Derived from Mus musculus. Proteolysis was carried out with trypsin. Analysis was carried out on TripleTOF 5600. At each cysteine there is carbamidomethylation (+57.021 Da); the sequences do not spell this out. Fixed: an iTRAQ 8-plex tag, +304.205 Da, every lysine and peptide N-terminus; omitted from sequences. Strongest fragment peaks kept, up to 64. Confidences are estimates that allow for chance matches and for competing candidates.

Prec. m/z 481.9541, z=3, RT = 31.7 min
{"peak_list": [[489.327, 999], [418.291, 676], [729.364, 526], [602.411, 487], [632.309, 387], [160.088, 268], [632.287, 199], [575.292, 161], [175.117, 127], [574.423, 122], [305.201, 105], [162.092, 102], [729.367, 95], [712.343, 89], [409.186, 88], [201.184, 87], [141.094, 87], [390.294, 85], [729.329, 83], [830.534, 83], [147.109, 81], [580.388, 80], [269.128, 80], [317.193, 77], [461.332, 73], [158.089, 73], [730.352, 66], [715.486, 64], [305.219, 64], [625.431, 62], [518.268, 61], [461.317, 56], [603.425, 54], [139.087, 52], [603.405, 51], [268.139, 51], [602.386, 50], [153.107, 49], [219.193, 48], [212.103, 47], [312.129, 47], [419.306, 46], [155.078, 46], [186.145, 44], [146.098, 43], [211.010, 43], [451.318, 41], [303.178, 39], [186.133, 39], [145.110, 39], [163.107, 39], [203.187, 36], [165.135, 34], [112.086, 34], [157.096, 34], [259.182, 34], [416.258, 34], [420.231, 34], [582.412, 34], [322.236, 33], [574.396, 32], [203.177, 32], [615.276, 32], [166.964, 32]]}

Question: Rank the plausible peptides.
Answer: {"LAIIPGGGGTQR": "almost certain"}

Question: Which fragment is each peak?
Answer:
112.086	imm R-17
175.117	y1
212.103	internal PGG
303.178	y2
418.291	b1
461.332	a2
489.327	b2
518.268	y5
574.423	a3
575.292	y6
602.411	b3
615.276	y7-17
632.309	y7
712.343	y8-17
729.364	y8

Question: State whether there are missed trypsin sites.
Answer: Missed sites: 0.

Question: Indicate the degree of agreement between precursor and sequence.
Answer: The computed m/z is 481.9577; the error is therefore -7.4 ppm.

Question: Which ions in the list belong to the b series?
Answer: b1, b2 and b3.